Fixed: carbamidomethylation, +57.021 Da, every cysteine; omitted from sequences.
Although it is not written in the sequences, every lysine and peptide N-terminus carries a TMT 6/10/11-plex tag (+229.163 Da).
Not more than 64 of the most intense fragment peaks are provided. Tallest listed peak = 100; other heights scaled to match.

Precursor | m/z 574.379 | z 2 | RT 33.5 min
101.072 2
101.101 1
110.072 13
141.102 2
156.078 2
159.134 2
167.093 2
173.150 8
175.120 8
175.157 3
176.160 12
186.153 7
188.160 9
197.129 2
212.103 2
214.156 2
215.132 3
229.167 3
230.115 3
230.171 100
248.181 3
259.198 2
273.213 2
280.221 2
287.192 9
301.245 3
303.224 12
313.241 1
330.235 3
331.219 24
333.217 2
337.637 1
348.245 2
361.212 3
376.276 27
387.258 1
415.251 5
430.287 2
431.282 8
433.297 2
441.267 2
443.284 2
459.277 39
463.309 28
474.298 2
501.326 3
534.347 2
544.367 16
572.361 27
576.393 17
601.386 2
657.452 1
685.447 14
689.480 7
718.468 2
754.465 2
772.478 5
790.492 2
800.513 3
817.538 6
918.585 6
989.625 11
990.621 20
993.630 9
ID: GATLLSK
Assignment confidence: 0.90
Modified residues: only the fixed ones | Elemental formula: C46[13C]8H96N10[15N]2O14 | Theoretical neutral mass: 1146.7378 Da | Explained intensity: 59% | Backbone bonds with an ion: 5 of 6 | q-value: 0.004 | Source protein: Family with sequence similarity 47, member E (Fam47e, D3YWC7) | Position in protein: 98-104 | Species: Mus musculus | Neutral mass: 1146.743 Da
Peak identities: {"tag ion": 230.171, "a1": 259.198, "b1": 287.192, "a2": 330.235, "y1": 376.276, "y6++": 431.282, "b3-H2O": 441.267, "b3": 459.277, "y2": 463.309, "a4": 544.367, "b4": 572.361, "y3": 576.393, "a5": 657.452, "b5": 685.447, "y4": 689.480, "b6-H2O": 754.465, "b6": 772.478}

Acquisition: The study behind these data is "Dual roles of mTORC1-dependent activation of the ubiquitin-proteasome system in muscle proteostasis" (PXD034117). Sampled organism(s): Mus musculus. Sample details: material: skeletal muscle. The proteins had been digested by trypsin. Acquisition instrument: Q Exactive HF.